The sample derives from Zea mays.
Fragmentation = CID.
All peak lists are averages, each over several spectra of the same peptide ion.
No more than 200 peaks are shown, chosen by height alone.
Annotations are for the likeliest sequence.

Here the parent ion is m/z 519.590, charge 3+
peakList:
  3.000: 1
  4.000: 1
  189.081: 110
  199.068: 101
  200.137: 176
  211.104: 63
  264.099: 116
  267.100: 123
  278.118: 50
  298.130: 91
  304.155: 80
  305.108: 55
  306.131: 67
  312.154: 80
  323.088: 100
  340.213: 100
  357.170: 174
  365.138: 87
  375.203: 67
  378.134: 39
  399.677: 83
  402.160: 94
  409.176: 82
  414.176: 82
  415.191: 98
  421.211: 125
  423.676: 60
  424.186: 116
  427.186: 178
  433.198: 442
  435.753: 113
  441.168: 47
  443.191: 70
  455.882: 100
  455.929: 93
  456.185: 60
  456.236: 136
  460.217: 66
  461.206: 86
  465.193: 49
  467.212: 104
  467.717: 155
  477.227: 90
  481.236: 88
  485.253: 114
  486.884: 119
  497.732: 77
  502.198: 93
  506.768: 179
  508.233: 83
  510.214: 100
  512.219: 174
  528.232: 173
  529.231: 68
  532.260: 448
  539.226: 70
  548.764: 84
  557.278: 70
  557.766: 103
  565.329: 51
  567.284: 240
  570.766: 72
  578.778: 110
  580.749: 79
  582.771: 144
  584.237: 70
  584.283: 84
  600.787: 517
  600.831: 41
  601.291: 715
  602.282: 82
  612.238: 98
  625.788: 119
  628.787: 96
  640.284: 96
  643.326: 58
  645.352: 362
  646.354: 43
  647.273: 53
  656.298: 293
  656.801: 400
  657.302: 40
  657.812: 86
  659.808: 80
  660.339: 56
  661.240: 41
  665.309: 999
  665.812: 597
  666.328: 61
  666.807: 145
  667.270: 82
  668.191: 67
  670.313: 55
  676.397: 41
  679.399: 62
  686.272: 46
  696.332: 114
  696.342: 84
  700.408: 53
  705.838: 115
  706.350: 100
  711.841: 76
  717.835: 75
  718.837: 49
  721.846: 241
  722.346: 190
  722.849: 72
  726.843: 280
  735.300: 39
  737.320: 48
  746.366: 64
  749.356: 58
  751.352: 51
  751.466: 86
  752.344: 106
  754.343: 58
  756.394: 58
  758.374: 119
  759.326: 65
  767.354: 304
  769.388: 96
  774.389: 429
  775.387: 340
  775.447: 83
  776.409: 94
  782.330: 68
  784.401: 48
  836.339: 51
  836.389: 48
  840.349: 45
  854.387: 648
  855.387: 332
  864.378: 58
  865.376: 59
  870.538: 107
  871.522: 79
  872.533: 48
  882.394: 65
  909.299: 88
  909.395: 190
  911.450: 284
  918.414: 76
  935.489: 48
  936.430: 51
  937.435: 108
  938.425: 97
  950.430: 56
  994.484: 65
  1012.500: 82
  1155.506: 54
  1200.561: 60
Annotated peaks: 304.155 y2 +ER, 433.198 y3 +E, 532.260 y4 +V, 645.352 y5 +L, 774.389 y6 +E, 911.450 y7 +H, 456.236 y7(2+), 1012.500 y8 +T, 506.768 y8(2+), 557.278 y9(2+) +T, 1200.561 y10 +S, 600.787 y10(2+), 665.309 y11(2+) +E, 721.846 y12(2+) +L, 357.170 b3 +NLE, 415.191 y3-18, 756.394 y6-18, 994.484 y8-18, 497.732 y8-18(2+), 548.764 y9-17(2+), 656.298 y11-18(2+), 656.801 y11-17(2+), 211.104 b2-17, 427.186 b4-17, 528.232 b5-17, 200.137 a2, 481.236 THEL internal, 529.231 b5-17 iso1, 601.291 y10(2+) iso1, 646.354 y5 iso1, 657.302 y11-17(2+) iso1, 665.812 y11(2+) iso1, 722.346 y12(2+) iso1, 722.849 y12(2+) iso2, 775.387 y6 iso1
Assignment: NLESTTHELVEER (99%)
Molecular formula: C64H105N19O26 | Calculated monoisotopic mass: 1555.7478 Da | Explained intensity: 44%